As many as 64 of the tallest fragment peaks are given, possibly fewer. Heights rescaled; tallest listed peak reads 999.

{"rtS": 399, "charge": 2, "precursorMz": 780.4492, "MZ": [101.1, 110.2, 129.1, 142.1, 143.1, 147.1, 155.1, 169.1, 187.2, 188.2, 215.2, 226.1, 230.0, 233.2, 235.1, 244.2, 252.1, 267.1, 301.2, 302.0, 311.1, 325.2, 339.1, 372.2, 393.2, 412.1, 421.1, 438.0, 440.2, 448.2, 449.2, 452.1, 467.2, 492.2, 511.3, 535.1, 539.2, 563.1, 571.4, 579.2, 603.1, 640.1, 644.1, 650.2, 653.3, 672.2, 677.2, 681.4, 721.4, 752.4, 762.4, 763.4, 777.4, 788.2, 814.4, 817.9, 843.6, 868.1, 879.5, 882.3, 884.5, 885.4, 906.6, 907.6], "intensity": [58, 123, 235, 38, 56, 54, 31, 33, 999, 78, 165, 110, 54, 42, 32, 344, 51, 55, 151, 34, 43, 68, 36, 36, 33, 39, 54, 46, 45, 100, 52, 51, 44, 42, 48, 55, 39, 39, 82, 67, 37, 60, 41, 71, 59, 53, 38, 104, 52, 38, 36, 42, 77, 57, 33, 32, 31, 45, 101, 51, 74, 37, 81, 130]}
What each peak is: 147.1 [y(1)+ +K]; 244.2 [y(2)+ +P]; 372.2 [y(3)+ +K]; 230.0 [b(2)+ +ND]; 879.5 [b(8)+]; 129.1 [y(1)-H2O+]; 226.1 [y(2)-H2O+]; 311.1 [b(3)-H2O+]; 412.1 [b(4)-H2O+]; 762.4 [b(7)-H2O+]; 301.2 [a(3)+]; 653.3 [a(6)+]; 681.4 [b(6)+ or y(6)+]; 110.2 [Imm-H]
Matches:
1) NDVTNHVVLPVKPK	90%
Molecular formula: C70H118N20O20
Calculated mass: 1558.8831 Da
Precursor mass error: +0.5 ppm
Bond coverage: 5 of 13
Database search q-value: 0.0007
Order not fixed by the main ion series: N1-D2, V3-V8, L9-V11

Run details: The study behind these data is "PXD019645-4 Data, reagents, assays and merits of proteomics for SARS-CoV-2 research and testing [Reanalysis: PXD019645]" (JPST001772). Spectral libraries for DIA and PRM assays of viral proteins were also generated. The proteins underwent trypsin digestion. Instrument = Orbitrap Fusion Lumos. Fragment tolerance: 0.5 m/z.